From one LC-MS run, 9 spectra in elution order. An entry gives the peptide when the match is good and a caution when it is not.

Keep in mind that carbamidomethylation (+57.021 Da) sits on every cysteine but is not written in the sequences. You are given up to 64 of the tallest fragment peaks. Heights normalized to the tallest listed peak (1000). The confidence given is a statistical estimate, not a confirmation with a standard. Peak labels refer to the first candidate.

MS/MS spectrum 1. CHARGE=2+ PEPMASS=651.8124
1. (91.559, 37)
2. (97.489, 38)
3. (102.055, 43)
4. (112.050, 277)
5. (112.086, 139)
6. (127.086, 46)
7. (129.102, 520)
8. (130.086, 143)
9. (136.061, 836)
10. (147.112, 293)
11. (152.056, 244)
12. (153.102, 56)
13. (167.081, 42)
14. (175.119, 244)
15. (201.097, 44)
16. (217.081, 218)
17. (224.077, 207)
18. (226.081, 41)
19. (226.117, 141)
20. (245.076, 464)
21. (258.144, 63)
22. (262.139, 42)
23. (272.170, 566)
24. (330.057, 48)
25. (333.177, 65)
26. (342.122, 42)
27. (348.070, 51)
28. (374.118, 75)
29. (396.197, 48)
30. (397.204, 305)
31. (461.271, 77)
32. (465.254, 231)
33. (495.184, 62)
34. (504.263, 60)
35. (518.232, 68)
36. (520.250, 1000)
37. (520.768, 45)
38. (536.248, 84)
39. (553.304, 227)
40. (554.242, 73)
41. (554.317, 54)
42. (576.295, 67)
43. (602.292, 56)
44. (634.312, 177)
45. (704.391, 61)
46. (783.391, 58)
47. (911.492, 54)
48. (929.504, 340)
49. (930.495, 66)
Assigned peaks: 102.055 Imm-E; 129.102 y1-H2O+; 130.086 y1-NH3+; 147.112 y1+; 217.081 a2+; 245.076 b2+; 262.139 y2+; 333.177 y3+; 374.118 b3+; 461.271 y4+; 465.254 y8++; 520.768 y9-H2O++; 576.295 y5+; 704.391 y6+; 911.492 y8-H2O+; 929.504 y8+
Leading candidate: DEEPQKDKADK, probability 0.99
Modifications: none; Mass error: +0.2 ppm; Cleavages seen: 8 of 10

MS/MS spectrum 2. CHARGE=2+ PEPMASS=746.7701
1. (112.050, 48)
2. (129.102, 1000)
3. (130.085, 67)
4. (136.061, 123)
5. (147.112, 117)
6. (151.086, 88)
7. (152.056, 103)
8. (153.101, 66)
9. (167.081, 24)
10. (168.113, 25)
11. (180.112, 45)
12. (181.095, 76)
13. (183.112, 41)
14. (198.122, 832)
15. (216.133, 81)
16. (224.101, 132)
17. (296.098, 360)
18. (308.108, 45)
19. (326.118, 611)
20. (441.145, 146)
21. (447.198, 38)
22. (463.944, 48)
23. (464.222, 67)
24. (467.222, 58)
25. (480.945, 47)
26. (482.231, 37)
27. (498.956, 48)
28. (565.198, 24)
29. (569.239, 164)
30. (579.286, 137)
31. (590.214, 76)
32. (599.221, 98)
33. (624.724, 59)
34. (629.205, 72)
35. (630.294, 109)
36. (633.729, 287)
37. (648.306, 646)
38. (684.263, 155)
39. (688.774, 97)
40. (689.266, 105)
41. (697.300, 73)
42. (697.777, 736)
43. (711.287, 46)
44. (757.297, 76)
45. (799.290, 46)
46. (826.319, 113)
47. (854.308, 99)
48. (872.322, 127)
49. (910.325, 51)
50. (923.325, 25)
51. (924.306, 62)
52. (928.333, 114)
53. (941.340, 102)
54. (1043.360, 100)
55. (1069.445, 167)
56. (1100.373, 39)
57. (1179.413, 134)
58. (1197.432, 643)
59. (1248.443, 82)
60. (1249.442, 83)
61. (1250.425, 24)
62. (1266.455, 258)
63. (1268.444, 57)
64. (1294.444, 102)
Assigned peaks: 129.102 y1-H2O+; 130.085 y1-NH3+; 147.112 y1+; 198.122 b2-H2O+; 216.133 b2+; 441.145 b3-H2O+; 590.214 y8-H3PO4++; 624.724 b9-H3PO4++; 633.729 y9-H3PO4++; 697.777 prec-H3PO4++; 1179.413 y8-H3PO4+; 1248.443 b9-H3PO4+; 1249.442 b9-H3PO4+ isotope; 1266.455 y9-H3PO4+
Leading candidate: KSY(+79.97)CEHFS(+79.97)FK, probability 0.40; KS(+79.97)Y(+79.97)CEHFSFK, probability 0.40; KS(+79.97)YCEHFS(+79.97)FK, probability 0.05

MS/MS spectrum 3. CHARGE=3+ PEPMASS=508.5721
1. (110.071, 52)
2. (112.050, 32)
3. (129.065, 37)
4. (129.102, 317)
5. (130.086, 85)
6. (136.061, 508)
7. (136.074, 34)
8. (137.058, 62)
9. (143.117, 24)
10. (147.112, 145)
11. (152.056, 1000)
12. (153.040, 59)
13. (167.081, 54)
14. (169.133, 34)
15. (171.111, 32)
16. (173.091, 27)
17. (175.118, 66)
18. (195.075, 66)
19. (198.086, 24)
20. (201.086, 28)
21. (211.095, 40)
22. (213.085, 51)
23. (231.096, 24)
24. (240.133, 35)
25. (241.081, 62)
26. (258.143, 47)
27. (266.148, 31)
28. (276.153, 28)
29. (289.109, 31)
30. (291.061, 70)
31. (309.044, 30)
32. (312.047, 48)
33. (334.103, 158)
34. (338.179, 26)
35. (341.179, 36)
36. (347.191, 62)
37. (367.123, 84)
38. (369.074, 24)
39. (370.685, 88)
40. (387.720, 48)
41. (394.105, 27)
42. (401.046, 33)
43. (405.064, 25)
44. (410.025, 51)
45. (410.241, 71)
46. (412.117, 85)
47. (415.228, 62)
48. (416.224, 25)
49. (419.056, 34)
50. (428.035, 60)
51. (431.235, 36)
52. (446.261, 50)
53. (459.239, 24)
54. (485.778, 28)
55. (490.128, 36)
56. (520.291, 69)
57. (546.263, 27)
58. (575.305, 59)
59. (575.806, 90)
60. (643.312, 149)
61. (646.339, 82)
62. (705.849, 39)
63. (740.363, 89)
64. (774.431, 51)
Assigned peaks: 129.102 y1-H2O+; 130.086 y1-NH3+; 147.112 y1+; 231.096 a2+; 241.081 b2-H2O+; 258.143 y2-H2O+; 276.153 y2+; 347.191 y3+; 387.720 y7++; 446.261 y4+; 485.778 y9++; 520.291 y10-H3PO4++; 575.305 y5+; 646.339 y6+; 774.431 y7+
Leading candidate: EEQS(+79.97)PVKAEVAEK, probability 0.99
Modifications: phosphorylation on S4; Mass error: +1.9 ppm; Cleavages seen: 8 of 12

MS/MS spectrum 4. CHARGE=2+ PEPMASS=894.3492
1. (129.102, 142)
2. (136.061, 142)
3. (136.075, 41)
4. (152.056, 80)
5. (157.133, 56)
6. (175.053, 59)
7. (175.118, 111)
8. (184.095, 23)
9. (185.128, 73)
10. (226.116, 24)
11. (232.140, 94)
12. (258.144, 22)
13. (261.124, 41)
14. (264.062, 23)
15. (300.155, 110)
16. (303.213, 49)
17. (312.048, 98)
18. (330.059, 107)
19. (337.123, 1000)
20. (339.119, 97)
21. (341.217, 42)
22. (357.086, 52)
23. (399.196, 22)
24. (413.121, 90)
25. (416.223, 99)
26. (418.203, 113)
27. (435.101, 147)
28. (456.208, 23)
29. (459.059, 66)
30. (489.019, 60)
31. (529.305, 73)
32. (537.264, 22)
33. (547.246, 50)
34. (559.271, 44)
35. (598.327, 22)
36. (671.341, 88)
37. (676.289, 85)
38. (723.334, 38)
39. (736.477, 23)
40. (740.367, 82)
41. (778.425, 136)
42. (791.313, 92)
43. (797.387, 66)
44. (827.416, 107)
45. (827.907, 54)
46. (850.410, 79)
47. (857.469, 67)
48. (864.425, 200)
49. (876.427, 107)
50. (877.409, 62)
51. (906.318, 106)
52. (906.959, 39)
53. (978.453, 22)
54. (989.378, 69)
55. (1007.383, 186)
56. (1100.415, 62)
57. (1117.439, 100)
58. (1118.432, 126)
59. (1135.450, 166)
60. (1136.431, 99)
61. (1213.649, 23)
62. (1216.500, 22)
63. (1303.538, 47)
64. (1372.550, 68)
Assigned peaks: 157.133 a2+; 175.118 y1+; 185.128 b2+; 232.140 y2+; 300.155 b3+; 418.203 y4+; 456.208 b5-H3PO4+; 547.246 y5+; 676.289 y6+; 791.313 y7+; 989.378 y9-H2O+; 1007.383 y9+; 1117.439 y10-H2O+; 1135.450 y10+; 1216.500 y11-H2O+; 1303.538 y12-H3PO4+
Leading candidate: IADSS(+79.97)VQTDDEEGEGR, probability 0.80; IADS(+79.97)SVQTDDEEGEGR, probability 0.20

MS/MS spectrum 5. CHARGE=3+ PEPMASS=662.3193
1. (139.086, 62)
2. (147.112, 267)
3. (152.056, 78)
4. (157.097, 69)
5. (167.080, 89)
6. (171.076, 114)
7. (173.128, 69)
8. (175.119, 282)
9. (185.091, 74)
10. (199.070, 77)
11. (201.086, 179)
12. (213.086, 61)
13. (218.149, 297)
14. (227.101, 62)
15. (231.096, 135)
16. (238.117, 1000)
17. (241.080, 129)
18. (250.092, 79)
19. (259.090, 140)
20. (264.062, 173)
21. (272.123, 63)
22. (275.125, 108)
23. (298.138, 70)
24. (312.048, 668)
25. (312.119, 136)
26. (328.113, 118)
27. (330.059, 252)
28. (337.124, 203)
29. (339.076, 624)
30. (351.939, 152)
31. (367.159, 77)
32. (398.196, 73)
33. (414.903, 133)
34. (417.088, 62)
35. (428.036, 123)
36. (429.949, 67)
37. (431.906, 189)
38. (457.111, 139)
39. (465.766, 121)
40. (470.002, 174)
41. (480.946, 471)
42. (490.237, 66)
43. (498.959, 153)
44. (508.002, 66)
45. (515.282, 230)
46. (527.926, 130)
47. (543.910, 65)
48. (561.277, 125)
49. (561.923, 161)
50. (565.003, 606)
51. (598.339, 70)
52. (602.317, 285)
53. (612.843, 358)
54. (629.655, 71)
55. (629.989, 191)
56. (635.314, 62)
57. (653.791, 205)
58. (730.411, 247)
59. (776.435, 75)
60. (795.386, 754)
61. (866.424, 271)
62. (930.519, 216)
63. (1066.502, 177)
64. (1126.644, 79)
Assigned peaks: 147.112 y1+; 167.080 b2-H3PO4+; 218.149 y2+; 238.117 b3-H3PO4+; 272.123 internal-AEA; 298.138 internal-PAE; 367.159 b4-H3PO4+; 465.766 y9++; 515.282 y5+; 598.339 y12-H3PO4++; 602.317 y6+; 629.655 prec-H3PO4+++; 730.411 y7+; 776.435 y15-H3PO4++; 930.519 y9+; 1126.644 y11+
Leading candidate: S(+79.97)PAEVKS(+79.97)PVTVKSPAEAK, probability 0.99
Modifications: phosphorylation on S1 and phosphorylation on S7; Mass error: +2.1 ppm; Cleavages seen: 7 of 17

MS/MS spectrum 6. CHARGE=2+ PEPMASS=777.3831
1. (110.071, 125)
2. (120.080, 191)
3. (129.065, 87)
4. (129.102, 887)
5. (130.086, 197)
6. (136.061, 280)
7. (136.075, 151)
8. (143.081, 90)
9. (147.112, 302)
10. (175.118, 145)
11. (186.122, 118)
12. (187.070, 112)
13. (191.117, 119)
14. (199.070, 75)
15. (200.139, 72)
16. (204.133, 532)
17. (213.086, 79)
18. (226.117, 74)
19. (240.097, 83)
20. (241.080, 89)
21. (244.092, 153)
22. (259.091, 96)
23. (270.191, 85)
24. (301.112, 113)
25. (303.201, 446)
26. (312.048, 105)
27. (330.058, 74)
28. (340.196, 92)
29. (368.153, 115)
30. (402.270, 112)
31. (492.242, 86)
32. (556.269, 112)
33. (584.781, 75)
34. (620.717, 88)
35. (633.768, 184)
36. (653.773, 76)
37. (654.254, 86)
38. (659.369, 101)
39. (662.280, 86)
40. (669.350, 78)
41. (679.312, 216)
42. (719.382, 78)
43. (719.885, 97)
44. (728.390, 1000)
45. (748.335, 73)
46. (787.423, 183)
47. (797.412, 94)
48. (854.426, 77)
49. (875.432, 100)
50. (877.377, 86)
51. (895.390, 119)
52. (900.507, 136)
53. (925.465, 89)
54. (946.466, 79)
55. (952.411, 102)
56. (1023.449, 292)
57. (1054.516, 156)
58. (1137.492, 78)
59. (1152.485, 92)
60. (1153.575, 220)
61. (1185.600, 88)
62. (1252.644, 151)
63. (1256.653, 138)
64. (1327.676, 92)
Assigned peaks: 129.065 internal-GA; 129.102 y1-H2O+; 130.086 y1-NH3+; 143.081 internal-AA; 147.112 y1+; 186.122 y2-H2O+; 187.070 internal-GE; 200.139 b2+; 204.133 y2+; 303.201 y3+; 340.196 b4-H3PO4+; 402.270 y4+; 492.242 b11-H3PO4++; 556.269 b6-H3PO4+; 654.254 b6+; 659.369 y7+; 669.350 b7-H3PO4+; 728.390 prec-H3PO4++; 787.423 y9+; 797.412 b9-H3PO4+; 854.426 b10-H3PO4+; 877.377 b9-H2O+; 895.390 b9+; 900.507 y10+; 952.411 b10+; 1054.516 b12-H3PO4+; 1152.485 b12+; 1153.575 b13-H3PO4+; 1185.600 y13-H3PO4+; 1252.644 b14-H3PO4+; 1256.653 y14-H3PO4+; 1327.676 y15-H3PO4+
Leading candidate: KAAS(+79.97)TDLGAGEAVVGK, probability 0.80; KAAST(+79.97)DLGAGEAVVGK, probability 0.20

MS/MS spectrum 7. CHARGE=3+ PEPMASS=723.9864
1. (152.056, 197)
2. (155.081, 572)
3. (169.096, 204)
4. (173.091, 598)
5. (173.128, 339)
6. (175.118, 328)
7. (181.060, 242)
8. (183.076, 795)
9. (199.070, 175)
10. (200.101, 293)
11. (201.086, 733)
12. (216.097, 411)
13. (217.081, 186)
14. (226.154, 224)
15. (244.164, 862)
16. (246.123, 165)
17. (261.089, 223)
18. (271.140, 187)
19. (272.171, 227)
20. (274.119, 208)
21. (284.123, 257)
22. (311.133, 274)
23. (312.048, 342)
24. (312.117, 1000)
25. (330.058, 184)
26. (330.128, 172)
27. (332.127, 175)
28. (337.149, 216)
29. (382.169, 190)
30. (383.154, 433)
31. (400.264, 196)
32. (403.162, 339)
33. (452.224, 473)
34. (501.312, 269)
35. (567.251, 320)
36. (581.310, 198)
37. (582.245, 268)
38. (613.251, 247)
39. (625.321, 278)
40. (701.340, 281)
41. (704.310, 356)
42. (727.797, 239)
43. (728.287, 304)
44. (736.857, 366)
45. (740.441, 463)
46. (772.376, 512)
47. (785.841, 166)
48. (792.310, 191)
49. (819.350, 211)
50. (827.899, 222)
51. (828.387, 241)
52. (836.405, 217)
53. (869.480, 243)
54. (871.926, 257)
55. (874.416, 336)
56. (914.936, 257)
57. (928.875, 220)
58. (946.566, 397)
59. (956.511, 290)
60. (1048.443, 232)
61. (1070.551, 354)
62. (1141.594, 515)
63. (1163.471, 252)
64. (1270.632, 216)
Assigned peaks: 173.091 a2+; 183.076 b2-H2O+; 199.070 internal-SE-H2O; 200.101 internal-AQ; 201.086 b2+; 217.081 internal-SE; 226.154 y2-H2O+; 244.164 y2+; 261.089 internal-ME; 271.140 internal-AQA; 274.119 internal-AAM; 312.117 b3-H2O+; 330.128 b3+; 332.127 internal-AME; 383.154 b4-H2O+; 400.264 y3+; 403.162 internal-AAME; 501.312 y4+; 582.245 b6-H2O+; 701.340 y13-H3PO4++; 736.857 y14-H3PO4++; 740.441 y7-H3PO4+; 772.376 y15-H3PO4++; 785.841 y14++; 836.405 y16-H3PO4++; 869.480 y8-H3PO4+; 871.926 y17-H3PO4++; 956.511 y9-H3PO4+; 1070.551 y10-H3PO4+; 1141.594 y11-H3PO4+; 1270.632 y12-H3PO4+
Leading candidate: EAEAQAAMEANSEGS(+79.97)LTRPK, probability 0.95
Modifications: phosphorylation on S15; Mass error: -1.6 ppm; Cleavages seen: 6 of 19

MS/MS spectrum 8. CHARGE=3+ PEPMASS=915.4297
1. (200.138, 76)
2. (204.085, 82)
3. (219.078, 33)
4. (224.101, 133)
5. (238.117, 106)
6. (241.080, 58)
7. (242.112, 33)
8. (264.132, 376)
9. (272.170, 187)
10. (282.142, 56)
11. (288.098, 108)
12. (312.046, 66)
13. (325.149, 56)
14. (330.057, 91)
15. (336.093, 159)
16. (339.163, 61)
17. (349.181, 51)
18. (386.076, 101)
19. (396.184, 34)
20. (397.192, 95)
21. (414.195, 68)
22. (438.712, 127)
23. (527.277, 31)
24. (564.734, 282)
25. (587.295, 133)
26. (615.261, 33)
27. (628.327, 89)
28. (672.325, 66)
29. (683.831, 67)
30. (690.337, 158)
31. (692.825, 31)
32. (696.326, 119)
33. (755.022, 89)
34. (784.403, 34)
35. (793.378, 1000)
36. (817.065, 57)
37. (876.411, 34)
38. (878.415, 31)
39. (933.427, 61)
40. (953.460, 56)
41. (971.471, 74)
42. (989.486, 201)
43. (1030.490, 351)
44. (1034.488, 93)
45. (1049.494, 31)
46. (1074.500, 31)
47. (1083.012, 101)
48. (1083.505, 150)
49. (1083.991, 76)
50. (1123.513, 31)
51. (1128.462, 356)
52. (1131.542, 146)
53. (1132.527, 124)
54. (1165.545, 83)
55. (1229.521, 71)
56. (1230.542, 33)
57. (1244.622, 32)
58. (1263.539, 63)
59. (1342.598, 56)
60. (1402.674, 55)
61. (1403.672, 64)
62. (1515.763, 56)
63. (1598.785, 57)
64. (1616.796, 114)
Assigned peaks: 224.101 internal-PGS-H2O; 242.112 internal-PGS; 264.132 internal-PPS-H2O; 282.142 internal-PPS; 336.093 internal-PGT(+79.97); 349.181 y3+; 397.192 y7++; 414.195 internal-PGSTA; 438.712 y8-H3PO4++; 527.277 internal-PGSTAI; 564.734 y10++; 615.261 y11++; 672.325 b8-H2O+; 690.337 b8+; 692.825 b16-H2O++; 696.326 y6+; 793.378 y7+; 876.411 y8-H3PO4+; 933.427 y9-H3PO4+; 971.471 b11-H2O+; 989.486 b11+; 1030.490 y10-H3PO4+; 1128.462 y10+; 1131.542 y11-H3PO4+; 1229.521 y11+; 1244.622 y12-H3PO4+; 1342.598 y12+; 1402.674 b16+; 1403.672 b16+ isotope; 1515.763 b17+; 1598.785 b18-H2O+; 1616.796 b18+
Leading candidate: AGKSGTSTPTTPGSTAITPGT(+79.97)PPSYSSR, probability 0.90
Modifications: phosphorylation on T21; Mass error: -1.1 ppm; Cleavages seen: 8 of 27

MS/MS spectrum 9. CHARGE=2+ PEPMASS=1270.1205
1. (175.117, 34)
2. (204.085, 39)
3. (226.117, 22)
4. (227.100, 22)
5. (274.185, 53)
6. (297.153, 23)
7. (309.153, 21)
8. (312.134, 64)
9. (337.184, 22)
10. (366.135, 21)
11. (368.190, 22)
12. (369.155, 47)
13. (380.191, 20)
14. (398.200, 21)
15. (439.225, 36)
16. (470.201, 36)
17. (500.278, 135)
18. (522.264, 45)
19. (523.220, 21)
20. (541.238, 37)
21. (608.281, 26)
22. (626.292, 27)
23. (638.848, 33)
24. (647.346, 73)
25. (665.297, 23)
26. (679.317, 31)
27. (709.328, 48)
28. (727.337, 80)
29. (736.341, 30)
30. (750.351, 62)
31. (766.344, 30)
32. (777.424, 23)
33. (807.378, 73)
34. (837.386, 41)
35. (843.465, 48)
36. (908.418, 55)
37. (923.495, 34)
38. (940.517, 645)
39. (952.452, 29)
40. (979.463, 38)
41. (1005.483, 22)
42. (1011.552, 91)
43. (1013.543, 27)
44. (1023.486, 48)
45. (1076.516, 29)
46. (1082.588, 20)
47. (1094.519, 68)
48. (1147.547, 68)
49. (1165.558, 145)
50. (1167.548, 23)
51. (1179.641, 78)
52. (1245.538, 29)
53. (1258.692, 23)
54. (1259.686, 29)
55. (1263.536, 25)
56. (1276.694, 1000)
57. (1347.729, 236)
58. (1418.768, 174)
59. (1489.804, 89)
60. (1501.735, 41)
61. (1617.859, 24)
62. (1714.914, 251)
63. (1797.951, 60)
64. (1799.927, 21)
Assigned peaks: 175.117 y1+; 226.117 internal-PQ; 227.100 internal-PE; 274.185 y2+; 297.153 internal-PQA; 337.184 internal-AAPP; 368.190 internal-PQAA; 398.200 b5-H2O+; 439.225 internal-PQAAA; 500.278 y4+; 626.292 b7-H2O+; 638.848 y12++; 647.346 y5+; 727.337 b8-H3PO4+; 843.465 y7+; 923.495 y8-NH3+; 940.517 y8+; 952.452 b10-H3PO4+; 1011.552 y9+; 1023.486 b11-H3PO4+; 1082.588 y10+; 1094.519 b12-H3PO4+; 1165.558 b13-H3PO4+; 1179.641 y11+; 1258.692 y12-H2O+; 1259.686 y12-H2O+ isotope; 1263.536 b13+; 1276.694 y12+; 1347.729 y13+; 1418.768 y14+; 1489.804 y15+; 1501.735 b17-H3PO4+; 1617.859 y16+; 1714.914 y17+; 1797.951 y18-H3PO4+
Leading candidate: SVATGPMT(+79.97)PQAAAPPAAPPVFPEVR, probability 0.85; S(+79.97)VATGPMTPQAAAPPAAPPVFPEVR, probability 0.10; SVAT(+79.97)GPMTPQAAAPPAAPPVFPEVR, probability 0.05
Modifications: phosphorylation on T8; Mass error: -3.1 ppm; Cleavages seen: 15 of 24

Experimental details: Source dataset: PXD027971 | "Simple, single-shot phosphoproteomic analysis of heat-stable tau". The study's record names Macaca mulatta and Rattus norvegicus. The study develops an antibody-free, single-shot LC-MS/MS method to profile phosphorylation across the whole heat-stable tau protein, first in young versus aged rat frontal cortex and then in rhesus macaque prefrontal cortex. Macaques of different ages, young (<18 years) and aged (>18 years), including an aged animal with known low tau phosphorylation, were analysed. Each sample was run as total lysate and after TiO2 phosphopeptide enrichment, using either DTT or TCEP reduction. Heat-stable (boiled, high salt, beta-mercaptoethanol) brain lysate; DTT or TCEP reduction, iodoacetamide alkylation, trypsin digestion, C18 desalting; total or TiO2-enriched phosphopeptides; nanoAcquity C18 140 min gradient, Q Exactive Plus, top-20 DDA HCD. The digest was prepared with trypsin.